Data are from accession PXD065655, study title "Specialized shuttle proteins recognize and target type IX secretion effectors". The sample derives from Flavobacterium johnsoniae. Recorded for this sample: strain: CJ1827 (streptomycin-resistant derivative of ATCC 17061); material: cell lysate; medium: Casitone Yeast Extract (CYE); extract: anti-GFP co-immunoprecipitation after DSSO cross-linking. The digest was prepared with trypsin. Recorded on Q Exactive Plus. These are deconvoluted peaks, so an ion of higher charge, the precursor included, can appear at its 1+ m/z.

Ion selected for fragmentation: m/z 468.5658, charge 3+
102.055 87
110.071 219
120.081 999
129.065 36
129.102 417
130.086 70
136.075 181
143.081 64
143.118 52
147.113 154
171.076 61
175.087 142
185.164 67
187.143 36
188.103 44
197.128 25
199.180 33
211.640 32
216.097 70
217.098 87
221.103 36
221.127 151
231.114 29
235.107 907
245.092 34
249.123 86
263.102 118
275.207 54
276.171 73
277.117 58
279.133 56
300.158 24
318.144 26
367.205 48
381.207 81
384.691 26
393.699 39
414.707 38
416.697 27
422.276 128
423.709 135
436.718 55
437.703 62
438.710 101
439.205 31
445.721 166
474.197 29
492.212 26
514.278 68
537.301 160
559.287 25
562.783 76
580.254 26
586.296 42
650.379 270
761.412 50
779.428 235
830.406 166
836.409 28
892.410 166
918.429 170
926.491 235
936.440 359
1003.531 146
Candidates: {"DFNTFEIDFKK": "99%"}
Modifications: none; Elemental formula: C66H94N14O20; Backbone bonds with an ion: 9 of 10; Observed mass: 1402.676 Da; Order not shown by the fragments: D1-F2
Interpreted peaks:
imm E	102.055
imm F	120.081
y1-H2O	129.102
y1-NH3	130.086
y1	147.113
int. NT-CO	188.103
y3(2+)	211.640
int. NT	216.097
int. TF-CO	221.127
int. TF-H2O	231.114
a2	235.107
b2-H2O	245.092
int. TF	249.123
b2	263.102
y2	275.207
int. FK	276.171
int. FE	277.117
y6-H2O(2+)	381.207
y3	422.276
y8(2+)	514.278
y4	537.301
y9-NH3(2+)	562.783
y5	650.379
y6-H2O	761.412
y6	779.428
y7	926.491